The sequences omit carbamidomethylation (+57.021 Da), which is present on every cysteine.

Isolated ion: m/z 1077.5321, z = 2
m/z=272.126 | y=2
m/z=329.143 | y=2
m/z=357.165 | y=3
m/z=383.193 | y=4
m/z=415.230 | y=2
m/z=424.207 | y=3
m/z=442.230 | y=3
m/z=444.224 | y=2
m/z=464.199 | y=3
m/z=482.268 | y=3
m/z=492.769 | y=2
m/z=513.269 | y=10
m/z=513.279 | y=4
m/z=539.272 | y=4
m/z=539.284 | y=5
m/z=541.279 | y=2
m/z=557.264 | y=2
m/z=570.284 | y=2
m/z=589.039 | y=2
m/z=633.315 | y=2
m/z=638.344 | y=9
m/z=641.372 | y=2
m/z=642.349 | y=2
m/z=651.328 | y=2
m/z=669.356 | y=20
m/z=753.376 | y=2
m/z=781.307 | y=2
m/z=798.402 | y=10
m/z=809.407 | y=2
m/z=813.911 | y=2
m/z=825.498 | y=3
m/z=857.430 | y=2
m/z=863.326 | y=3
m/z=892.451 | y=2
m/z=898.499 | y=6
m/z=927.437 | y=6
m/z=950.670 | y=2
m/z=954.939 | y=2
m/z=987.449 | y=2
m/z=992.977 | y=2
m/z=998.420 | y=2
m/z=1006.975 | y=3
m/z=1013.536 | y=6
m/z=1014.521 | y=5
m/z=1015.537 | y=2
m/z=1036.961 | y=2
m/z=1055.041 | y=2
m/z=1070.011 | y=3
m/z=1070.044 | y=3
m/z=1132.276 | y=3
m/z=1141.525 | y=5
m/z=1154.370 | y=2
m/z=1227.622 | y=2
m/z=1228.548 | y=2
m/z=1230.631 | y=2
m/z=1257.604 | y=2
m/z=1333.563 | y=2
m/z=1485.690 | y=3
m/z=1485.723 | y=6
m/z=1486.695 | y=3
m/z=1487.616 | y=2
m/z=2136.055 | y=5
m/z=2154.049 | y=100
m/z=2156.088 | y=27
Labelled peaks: 482.27 [y4], 539.28 [y5 +G], 638.34 [y6 +V], 898.50 [y8 +FI], 1013.54 [y9 +D], 1227.62 [y11 +DV], 1485.72 [y13 +EE], 892.45 [y17^2+], 442.23 [b5], 513.27 [b6 +A], 570.28 [b7 +G], 669.36 [b8 +V], 798.40 [b9 +E], 927.44 [b10 +E], 1141.53 [b12 +DV], 272.13 [AEA internal]
Candidates, best first: {"GLAEAAGVEEDVDFIVGTFSK": "almost certain"}
Elemental formula: C96H148N22O34; Share of listed intensity explained: 29%; Bonds covered: 12 of 20; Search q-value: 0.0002; Protein's organism: Caulobacter vibrioides; Observed mass: 2153.050 Da

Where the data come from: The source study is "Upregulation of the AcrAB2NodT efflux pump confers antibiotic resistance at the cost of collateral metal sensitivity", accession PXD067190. Biological source: Caulobacter vibrioides. Recorded for this sample: material: whole cells (total protein fraction). Enzymatic digestion was performed using trypsin. The mass spectrometer used for acquisition was timsTOF Pro.